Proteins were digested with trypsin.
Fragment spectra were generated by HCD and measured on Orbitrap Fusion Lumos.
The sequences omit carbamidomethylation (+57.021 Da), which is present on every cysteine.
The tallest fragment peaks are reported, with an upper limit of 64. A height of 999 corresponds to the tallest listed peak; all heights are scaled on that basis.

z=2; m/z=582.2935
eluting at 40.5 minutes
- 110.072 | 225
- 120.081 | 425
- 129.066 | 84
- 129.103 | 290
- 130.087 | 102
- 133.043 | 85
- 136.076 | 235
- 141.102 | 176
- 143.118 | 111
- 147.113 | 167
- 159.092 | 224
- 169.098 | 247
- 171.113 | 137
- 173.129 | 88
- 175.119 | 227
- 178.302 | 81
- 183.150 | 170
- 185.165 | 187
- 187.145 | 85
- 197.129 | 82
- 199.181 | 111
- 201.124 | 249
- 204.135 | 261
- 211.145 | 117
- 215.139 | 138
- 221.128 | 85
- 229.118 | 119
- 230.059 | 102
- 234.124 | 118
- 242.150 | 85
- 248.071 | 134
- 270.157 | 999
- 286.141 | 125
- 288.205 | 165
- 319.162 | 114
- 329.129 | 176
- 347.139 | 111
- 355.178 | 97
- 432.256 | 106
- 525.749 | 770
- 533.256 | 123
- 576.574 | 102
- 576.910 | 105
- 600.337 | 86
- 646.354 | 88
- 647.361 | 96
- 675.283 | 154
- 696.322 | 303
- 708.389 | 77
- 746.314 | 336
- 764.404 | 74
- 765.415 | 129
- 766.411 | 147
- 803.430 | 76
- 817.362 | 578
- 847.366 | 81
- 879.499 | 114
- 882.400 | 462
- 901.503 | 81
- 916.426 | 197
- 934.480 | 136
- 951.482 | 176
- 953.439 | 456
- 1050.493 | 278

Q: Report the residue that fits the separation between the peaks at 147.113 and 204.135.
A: Here the gap is 57.022, a match for glycine (G) with its residue mass of 57.021.

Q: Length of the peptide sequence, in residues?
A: Its length is 10 residues.

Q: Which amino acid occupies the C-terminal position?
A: The residue is lysine (K).

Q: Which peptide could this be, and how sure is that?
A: IPAWYDVN[+0.9840]GK
P(correct): 0.99

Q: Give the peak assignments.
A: 129.103 [y1-H2O], 130.087 [y1-NH3], 136.076 [imm. Y], 147.113 [y1], 159.092 [imm. W], 183.150 [a2], 204.135 [y2], 211.145 [b2], 319.162 [y3], 355.178 [PAW internal], 525.749 [y9²⁺], 533.256 [y5], 696.322 [y6], 882.400 [y7], 953.439 [y8], 1050.493 [y9]

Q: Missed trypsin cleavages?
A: Zero.

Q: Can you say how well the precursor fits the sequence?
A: Theory gives m/z 582.2902; the error is then +5.6 ppm.

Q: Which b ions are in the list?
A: b2.